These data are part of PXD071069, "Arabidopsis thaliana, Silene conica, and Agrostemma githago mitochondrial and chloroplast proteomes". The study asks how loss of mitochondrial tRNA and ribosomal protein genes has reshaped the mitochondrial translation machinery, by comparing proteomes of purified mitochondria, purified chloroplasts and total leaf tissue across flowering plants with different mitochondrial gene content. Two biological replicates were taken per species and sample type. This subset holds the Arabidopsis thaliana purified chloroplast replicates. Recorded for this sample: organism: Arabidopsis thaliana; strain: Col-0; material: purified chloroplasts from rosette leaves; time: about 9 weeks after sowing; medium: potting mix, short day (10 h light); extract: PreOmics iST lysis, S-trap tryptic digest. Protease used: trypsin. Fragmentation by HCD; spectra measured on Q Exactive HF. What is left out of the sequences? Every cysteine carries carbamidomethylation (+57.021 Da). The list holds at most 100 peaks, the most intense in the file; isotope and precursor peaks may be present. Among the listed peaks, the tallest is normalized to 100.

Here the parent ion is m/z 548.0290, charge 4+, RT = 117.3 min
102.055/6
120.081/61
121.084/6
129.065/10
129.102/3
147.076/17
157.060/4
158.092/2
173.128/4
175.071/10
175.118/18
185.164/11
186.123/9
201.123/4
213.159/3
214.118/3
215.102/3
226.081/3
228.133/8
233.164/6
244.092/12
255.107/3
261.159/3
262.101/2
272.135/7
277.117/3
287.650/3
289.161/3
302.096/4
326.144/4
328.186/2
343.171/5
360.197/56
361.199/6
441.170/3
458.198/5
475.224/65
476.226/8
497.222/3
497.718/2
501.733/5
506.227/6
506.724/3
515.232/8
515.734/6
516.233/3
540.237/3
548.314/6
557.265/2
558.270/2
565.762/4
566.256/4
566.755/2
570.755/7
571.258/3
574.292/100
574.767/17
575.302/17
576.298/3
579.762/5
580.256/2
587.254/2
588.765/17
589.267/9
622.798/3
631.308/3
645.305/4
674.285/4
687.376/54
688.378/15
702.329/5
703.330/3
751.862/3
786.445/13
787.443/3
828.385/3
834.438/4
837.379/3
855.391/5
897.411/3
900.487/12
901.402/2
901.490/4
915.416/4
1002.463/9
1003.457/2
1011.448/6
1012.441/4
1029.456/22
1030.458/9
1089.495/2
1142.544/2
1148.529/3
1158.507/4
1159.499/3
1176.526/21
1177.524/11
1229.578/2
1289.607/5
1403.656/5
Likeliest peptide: SSSLQSHTSNFLNVLVDANR
Estimated confidence: 99%
Modifications: none; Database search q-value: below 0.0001; Precursor neutral mass: 2188.087 Da; Residues the ladder does not order: L4-T8
Peaks accounted for: imm F at 120.08, imm F iso1 at 121.08, a2+ at 147.08, b2-H2O+ at 157.06, y1-NH3+ at 158.09, internal SL-CO at 173.13, b2+ at 175.07, y1+ at 175.12, internal VL-CO at 185.16, internal NV-CO at 186.12, internal SL at 201.12, internal VL at 213.16, internal NV at 214.12, internal VD at 215.10, internal LN at 228.13, internal FL-CO at 233.16, b3-H2O+ at 244.09, internal FL at 261.16, b3+ at 262.10, y2-NH3+ at 272.14, y5++ at 287.65, y2+ at 289.16, internal SHT at 326.14, internal LVD at 328.19, y3-NH3+ at 343.17, y3+ at 360.20, y3+ iso1 at 361.20, y4-NH3+ at 458.20, y4+ at 475.22, y4+ iso1 at 476.23, b10-H2O++ at 506.23, b10-H2O++ iso1 at 506.72, b10++ at 515.23, b10++ iso1 at 515.73, b10++ iso2 at 516.23, y5-NH3+ at 557.27, y5+ at 574.29, b11-H2O++ at 579.76, b11-NH3++ at 580.26, b11++ at 588.77, b11++ iso1 at 589.27, b12++ at 645.31, y6+ at 687.38, y6+ iso1 at 688.38, b13++ at 702.33, b14++ at 751.86, y7+ at 786.45, y7+ iso1 at 787.44, b8+ at 828.39, b9-H2O+ at 897.41, y8+ at 900.49, y8+ iso1 at 901.49, b9+ at 915.42, b10-H2O+ at 1011.45, b10+ at 1029.46, b10+ iso1 at 1030.46, a11+ at 1148.53, b11-H2O+ at 1158.51, b11+ at 1176.53, b11+ iso1 at 1177.52, b12+ at 1289.61, b13+ at 1403.66